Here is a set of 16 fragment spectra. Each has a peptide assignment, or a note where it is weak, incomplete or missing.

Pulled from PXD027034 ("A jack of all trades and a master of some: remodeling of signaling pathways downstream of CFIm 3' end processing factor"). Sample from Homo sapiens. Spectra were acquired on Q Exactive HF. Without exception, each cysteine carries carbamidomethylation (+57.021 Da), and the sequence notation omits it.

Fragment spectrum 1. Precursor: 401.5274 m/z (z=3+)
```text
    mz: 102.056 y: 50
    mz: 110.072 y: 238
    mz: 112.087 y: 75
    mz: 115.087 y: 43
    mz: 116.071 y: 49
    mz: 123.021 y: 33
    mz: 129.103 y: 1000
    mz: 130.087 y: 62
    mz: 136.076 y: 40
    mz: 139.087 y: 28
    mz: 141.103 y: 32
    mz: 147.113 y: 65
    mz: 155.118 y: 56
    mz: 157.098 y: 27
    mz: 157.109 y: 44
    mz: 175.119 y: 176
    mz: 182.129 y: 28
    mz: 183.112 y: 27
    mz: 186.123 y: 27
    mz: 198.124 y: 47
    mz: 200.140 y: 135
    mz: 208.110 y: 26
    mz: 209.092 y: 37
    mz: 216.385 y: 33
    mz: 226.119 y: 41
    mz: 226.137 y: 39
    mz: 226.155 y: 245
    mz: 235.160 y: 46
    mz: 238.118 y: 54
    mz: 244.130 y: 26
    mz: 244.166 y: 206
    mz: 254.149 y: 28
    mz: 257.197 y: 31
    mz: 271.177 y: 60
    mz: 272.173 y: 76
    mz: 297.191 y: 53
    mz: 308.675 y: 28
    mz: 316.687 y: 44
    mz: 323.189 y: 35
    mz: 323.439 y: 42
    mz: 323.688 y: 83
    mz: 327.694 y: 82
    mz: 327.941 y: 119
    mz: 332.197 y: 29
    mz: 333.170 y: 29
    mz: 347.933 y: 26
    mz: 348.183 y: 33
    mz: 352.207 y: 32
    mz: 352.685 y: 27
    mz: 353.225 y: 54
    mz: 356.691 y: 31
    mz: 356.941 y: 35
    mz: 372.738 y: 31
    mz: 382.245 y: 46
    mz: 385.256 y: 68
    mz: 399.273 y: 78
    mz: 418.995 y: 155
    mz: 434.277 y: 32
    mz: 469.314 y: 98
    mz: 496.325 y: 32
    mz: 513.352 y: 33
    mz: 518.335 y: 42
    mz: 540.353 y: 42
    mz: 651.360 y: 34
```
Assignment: none found

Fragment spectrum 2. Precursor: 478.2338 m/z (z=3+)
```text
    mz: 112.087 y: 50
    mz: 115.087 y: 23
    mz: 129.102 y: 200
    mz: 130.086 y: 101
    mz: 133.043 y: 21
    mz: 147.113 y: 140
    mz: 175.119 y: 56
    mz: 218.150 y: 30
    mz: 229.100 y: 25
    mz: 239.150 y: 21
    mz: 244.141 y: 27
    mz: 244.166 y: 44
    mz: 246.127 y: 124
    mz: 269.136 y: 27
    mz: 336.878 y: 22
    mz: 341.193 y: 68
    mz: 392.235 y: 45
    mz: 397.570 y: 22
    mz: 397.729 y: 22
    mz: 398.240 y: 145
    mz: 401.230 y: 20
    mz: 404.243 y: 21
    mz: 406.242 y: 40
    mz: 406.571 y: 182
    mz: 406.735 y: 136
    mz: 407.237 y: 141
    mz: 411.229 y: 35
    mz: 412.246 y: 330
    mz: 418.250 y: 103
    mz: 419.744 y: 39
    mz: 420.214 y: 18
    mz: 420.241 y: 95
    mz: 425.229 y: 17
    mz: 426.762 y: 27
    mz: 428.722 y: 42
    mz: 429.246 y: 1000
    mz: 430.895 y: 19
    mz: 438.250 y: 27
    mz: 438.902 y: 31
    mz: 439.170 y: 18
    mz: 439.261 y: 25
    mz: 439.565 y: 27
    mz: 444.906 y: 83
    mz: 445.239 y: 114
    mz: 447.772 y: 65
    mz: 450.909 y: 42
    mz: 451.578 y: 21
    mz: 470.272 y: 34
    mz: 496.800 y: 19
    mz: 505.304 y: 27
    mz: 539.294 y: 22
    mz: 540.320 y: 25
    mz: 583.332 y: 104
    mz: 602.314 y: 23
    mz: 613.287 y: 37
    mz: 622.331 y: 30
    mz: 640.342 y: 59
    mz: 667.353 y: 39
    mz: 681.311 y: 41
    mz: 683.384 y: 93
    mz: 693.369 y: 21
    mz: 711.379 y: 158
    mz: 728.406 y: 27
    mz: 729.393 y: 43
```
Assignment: KEKPET[Phospho]KT[Phospho]LAK 0.99
Fragment ions: y1-H2O (129.102); y1-NH3 (130.086); y1 (147.113); y2 (218.150); b7-H3PO4(2+) (412.246); y9-H3PO4(2+) (539.294); y5-H2O (622.331); y5 (640.342)

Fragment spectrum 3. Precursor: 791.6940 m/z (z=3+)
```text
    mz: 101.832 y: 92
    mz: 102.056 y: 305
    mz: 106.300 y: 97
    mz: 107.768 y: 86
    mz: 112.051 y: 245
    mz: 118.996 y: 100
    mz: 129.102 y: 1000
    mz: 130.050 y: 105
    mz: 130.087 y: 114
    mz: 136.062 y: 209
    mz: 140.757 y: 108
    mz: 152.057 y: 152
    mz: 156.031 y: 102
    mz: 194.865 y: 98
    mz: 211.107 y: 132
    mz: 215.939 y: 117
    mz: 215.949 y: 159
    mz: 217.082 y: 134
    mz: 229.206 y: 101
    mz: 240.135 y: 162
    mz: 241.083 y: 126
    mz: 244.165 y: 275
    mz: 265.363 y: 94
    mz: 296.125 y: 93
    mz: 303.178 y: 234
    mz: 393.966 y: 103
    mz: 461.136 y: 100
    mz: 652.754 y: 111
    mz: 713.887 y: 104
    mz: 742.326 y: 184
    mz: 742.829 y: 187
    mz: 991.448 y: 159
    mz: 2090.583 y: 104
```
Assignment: no peptide assigned

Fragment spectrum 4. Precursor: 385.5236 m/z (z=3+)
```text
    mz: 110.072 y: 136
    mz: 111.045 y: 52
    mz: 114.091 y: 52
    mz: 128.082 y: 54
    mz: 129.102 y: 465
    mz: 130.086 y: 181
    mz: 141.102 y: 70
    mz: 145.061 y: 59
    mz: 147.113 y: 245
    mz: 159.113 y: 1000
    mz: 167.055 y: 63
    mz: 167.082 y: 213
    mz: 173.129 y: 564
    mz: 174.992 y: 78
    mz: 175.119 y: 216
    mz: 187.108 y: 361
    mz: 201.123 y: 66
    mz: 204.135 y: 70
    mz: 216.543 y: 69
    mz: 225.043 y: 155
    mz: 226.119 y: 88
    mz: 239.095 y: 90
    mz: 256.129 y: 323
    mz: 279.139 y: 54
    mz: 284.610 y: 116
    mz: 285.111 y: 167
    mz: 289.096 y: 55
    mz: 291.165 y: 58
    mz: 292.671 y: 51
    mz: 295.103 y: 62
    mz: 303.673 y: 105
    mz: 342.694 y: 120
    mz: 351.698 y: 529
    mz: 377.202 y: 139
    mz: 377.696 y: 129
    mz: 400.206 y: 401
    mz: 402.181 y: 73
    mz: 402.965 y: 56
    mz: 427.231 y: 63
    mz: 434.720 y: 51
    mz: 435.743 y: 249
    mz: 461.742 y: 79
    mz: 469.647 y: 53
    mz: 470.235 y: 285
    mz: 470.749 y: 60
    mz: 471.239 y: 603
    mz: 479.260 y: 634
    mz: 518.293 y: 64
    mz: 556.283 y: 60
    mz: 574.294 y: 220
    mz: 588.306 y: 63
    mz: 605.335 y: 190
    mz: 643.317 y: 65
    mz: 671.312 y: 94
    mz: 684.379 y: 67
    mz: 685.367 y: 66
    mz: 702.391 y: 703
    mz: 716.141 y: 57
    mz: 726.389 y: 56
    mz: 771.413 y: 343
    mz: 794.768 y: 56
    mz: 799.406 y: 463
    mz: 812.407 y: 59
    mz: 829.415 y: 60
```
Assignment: VSVS[Phospho]PGRTSGK 0.98
Fragment ions: y1-H2O (129.102); y1-NH3 (130.086); int SG (145.061); y1 (147.113); a2 (159.113); b2 (187.108); y2 (204.135); y3 (291.165); y7-H2O(2+) (342.694); y7(2+) (351.698); b9-H3PO4(2+) (427.231); y9-H3PO4(2+) (435.743); y10-H3PO4(2+) (479.260); int PGRTSG (556.283); y6-NH3 (588.306); y6 (605.335); y7-H2O (684.379); y7-NH3 (685.367); y7 (702.391); y8-H3PO4 (771.413)

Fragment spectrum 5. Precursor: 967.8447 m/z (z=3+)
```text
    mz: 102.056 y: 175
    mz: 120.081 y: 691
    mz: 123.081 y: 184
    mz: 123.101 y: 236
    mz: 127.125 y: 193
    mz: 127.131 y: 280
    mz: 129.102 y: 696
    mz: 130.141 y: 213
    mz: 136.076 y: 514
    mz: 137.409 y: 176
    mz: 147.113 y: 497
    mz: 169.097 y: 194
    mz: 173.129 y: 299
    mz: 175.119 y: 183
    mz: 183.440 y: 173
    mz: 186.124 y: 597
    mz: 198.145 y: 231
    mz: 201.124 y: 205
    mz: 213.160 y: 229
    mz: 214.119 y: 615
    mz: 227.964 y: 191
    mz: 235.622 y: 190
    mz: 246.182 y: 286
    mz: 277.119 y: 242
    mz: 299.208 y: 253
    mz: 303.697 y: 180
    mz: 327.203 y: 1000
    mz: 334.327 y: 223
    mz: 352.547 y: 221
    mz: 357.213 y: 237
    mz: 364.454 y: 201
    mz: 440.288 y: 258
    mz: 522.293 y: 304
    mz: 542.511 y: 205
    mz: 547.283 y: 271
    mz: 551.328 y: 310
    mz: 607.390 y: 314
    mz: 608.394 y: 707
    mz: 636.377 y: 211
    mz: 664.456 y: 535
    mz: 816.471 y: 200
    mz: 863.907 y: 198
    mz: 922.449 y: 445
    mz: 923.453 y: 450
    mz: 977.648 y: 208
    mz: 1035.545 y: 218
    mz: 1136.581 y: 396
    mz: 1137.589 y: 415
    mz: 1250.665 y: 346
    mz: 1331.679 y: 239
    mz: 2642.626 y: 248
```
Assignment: not identified

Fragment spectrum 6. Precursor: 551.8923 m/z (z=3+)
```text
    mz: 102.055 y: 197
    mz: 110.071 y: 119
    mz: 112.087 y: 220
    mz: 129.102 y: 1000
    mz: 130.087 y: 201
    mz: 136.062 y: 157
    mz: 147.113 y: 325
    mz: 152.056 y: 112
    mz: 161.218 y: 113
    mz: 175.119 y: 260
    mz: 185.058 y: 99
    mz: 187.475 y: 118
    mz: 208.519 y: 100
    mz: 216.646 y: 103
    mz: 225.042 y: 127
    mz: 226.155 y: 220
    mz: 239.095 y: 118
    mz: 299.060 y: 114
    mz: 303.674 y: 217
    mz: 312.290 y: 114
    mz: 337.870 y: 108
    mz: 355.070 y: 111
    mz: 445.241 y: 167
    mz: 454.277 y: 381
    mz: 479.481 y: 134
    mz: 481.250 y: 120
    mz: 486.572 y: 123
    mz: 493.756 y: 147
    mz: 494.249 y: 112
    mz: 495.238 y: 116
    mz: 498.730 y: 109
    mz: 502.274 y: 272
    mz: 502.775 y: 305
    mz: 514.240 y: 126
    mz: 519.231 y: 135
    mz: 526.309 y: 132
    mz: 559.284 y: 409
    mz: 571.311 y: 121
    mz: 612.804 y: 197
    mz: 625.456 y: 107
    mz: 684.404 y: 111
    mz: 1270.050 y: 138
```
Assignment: no peptide assigned

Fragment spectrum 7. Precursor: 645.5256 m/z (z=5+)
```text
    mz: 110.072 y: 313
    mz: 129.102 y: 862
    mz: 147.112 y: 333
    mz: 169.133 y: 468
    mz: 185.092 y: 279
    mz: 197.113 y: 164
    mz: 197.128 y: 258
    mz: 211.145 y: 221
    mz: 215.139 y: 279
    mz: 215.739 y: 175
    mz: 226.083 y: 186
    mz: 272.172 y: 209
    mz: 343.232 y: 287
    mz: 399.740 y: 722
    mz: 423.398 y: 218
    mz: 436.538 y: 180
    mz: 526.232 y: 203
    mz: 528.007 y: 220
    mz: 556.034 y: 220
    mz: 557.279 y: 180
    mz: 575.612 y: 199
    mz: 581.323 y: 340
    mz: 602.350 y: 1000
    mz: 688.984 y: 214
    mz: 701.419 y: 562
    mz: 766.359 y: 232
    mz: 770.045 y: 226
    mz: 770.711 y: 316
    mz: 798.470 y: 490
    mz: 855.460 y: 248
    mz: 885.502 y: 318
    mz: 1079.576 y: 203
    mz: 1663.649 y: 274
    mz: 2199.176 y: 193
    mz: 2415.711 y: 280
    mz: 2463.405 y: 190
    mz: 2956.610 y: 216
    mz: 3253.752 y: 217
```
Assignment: unknown

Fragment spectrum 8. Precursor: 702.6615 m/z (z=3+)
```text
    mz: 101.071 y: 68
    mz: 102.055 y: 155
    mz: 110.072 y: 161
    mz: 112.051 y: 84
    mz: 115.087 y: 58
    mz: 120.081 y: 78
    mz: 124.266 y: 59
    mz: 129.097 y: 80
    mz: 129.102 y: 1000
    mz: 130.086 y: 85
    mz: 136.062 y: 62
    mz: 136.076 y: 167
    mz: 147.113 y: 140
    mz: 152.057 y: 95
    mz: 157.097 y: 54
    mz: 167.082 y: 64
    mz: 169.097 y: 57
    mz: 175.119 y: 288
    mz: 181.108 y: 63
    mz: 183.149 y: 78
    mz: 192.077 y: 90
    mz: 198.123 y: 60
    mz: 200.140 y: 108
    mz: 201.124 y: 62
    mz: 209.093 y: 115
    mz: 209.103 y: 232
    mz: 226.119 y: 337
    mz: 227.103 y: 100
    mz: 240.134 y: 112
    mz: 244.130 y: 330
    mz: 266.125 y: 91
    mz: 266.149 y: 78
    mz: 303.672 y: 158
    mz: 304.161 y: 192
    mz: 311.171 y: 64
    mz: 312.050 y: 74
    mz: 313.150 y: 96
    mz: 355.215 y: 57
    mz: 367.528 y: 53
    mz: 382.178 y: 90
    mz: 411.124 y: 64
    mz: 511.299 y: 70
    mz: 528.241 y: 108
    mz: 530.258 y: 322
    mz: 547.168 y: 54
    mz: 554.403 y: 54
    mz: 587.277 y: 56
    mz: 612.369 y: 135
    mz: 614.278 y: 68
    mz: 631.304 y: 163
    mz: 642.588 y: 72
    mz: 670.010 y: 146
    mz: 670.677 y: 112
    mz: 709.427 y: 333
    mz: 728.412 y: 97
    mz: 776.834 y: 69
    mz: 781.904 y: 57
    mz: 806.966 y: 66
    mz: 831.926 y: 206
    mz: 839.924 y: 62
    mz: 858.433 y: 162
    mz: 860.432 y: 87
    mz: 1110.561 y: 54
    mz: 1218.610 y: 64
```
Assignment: none found

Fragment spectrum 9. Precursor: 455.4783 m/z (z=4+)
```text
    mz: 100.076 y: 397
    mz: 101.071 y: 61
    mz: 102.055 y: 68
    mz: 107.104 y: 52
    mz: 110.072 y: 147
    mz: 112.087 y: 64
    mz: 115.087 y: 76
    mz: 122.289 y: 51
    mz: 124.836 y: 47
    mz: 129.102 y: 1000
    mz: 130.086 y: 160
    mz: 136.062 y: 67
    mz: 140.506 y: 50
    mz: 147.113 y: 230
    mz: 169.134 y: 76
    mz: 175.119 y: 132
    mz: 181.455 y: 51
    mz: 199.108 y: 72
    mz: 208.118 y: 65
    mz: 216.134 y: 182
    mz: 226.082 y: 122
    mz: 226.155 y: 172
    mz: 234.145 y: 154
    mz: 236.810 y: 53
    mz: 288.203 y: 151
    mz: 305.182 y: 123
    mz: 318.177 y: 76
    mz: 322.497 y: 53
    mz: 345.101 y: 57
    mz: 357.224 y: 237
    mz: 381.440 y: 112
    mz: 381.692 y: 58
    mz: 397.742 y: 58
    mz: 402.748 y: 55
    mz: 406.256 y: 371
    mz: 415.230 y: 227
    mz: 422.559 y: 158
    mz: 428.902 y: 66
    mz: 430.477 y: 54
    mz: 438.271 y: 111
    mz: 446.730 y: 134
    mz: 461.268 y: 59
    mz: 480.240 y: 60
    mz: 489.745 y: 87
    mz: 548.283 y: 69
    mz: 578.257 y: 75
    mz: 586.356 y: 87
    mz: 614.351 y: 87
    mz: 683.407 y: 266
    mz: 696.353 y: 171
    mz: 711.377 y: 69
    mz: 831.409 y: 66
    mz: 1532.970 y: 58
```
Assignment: not identified

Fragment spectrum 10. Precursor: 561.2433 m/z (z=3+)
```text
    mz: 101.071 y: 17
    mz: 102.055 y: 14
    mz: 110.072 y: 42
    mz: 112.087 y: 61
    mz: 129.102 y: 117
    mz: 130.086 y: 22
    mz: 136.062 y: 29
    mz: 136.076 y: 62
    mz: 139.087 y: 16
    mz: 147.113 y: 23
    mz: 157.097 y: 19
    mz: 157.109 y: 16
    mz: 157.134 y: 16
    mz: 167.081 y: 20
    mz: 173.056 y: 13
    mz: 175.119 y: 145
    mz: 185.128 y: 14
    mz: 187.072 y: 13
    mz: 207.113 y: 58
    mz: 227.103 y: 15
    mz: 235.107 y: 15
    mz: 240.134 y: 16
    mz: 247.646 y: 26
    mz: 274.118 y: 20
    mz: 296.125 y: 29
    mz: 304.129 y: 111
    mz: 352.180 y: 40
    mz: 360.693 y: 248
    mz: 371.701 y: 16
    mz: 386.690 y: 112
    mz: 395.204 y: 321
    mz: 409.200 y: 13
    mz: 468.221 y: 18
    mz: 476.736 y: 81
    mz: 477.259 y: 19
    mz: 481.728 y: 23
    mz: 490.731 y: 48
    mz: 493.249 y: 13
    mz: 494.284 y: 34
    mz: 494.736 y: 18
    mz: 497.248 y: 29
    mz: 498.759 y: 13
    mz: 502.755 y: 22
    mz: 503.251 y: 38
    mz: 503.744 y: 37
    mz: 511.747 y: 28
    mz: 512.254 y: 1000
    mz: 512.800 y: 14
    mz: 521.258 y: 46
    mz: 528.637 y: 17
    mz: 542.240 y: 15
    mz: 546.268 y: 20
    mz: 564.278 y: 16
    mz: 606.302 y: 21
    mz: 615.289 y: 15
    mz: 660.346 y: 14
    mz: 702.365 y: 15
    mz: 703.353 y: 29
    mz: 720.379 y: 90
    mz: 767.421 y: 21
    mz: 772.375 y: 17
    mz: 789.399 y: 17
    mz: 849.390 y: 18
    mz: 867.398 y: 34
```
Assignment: no confident match

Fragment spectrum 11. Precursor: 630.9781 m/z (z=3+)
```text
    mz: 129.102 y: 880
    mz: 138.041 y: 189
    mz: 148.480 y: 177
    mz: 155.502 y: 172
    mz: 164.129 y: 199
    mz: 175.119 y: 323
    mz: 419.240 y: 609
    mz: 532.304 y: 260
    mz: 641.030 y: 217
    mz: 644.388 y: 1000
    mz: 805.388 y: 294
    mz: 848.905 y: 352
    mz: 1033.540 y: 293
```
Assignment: unknown

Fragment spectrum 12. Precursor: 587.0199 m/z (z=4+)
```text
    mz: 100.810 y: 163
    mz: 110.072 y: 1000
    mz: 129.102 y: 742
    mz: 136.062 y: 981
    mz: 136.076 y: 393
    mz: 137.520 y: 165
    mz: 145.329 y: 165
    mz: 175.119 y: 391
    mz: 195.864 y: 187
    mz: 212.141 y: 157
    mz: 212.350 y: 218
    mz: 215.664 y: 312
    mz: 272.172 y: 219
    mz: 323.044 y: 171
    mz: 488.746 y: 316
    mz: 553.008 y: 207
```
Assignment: unknown

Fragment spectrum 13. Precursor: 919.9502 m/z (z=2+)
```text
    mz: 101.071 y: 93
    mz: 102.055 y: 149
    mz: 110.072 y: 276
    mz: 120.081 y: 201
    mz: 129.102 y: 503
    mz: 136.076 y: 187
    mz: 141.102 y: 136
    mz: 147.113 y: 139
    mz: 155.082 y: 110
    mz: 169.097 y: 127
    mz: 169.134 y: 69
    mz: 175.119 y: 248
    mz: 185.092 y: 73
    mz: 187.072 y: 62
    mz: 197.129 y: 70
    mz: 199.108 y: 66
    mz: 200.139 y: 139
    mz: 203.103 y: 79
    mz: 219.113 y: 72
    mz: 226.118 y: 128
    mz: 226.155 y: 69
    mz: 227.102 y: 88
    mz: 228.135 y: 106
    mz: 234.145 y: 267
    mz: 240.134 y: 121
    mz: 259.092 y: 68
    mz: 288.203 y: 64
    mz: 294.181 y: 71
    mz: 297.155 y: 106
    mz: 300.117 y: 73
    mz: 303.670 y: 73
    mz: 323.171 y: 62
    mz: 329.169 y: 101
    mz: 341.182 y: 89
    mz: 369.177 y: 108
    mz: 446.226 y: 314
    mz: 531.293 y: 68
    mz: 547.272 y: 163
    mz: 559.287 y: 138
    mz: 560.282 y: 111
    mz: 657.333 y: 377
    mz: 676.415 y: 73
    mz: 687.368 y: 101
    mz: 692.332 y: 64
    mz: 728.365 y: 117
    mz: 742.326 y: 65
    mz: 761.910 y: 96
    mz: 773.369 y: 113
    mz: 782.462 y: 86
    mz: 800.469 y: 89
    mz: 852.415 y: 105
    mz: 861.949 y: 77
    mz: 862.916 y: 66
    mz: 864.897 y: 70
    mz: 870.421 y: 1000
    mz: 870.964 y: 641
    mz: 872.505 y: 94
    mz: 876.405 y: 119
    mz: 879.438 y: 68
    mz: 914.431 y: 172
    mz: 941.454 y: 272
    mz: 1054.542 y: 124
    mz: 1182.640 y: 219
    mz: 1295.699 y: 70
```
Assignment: FAS[Phospho]ASIKIAPPETPDSK 0.55 or FASAS[Phospho]IKIAPPETPDSK 0.40
The doubt is over which residue is modified.
Fragment ions under the best match: immonium E (102.055); immonium F (120.081); y1-H2O (129.102); int AP-CO (141.102); y1 (147.113); int AP (169.097); int TP (199.108); b2 (219.113); int PE (227.102); y2 (234.145); int PDS (300.117); y4 (446.226); y5 (547.272); b6-H3PO4 (559.287); y15-H3PO4(2+) (761.910); y7 (773.369); b8-H3PO4 (800.469); y8-H2O (852.415); y8 (870.421); precursor-H3PO4(2+) (870.964); y9 (941.454); y10 (1054.542); y11 (1182.640)

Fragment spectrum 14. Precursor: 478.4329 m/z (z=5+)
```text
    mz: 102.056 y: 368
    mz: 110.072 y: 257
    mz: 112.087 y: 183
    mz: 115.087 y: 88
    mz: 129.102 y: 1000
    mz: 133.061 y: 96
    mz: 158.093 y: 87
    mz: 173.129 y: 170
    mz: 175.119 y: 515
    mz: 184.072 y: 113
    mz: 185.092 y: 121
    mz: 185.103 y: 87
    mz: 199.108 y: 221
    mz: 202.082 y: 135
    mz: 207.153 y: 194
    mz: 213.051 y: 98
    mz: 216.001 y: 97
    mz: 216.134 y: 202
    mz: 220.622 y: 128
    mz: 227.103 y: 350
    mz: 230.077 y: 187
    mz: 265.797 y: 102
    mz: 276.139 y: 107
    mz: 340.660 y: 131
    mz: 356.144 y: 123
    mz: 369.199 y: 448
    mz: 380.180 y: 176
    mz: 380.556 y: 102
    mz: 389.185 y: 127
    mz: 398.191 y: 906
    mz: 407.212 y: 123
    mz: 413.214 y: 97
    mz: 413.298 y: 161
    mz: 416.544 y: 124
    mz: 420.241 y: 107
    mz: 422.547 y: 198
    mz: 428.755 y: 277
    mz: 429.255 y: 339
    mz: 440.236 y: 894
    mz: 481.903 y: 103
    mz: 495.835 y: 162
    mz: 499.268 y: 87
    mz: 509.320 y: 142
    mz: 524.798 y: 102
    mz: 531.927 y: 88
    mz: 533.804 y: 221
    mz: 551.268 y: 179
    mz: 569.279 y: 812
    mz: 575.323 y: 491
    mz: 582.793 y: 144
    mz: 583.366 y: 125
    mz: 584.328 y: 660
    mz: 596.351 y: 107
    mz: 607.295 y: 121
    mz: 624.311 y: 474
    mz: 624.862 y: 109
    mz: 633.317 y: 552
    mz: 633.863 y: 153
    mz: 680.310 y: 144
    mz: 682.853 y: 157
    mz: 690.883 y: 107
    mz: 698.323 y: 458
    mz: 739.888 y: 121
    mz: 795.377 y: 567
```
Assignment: unidentified

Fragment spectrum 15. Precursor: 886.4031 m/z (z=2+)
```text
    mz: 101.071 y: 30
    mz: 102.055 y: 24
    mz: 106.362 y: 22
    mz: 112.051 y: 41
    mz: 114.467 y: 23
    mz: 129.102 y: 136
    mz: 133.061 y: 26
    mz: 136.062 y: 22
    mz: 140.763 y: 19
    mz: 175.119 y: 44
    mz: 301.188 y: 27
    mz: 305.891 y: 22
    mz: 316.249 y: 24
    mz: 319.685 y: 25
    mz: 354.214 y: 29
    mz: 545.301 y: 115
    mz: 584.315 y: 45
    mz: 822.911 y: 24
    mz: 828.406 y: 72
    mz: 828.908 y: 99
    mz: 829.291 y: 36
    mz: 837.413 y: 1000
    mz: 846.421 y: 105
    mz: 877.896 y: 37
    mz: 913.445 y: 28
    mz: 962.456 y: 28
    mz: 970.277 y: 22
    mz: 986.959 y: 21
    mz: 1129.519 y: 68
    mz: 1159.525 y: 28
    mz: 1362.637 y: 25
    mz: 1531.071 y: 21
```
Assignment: unidentified

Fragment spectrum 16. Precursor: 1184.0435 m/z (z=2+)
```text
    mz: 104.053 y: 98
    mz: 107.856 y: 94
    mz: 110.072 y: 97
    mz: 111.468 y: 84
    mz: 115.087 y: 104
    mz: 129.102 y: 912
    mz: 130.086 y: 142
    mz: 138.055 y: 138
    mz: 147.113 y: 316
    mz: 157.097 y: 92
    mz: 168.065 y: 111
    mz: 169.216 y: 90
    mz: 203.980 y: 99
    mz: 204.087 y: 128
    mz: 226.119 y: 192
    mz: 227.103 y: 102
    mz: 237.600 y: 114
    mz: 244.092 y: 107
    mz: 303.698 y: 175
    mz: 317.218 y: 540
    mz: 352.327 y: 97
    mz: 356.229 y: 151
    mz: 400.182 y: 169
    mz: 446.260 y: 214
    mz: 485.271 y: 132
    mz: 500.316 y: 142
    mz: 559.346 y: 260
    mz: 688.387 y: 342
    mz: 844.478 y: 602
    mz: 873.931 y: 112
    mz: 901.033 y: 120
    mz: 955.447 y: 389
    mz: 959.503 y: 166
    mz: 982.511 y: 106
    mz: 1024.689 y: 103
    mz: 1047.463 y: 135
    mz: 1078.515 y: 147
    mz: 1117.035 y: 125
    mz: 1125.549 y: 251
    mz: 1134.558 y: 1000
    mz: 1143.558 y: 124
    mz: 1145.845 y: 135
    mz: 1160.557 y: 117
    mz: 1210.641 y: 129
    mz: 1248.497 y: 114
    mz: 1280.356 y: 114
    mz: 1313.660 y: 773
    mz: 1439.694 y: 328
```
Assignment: unidentified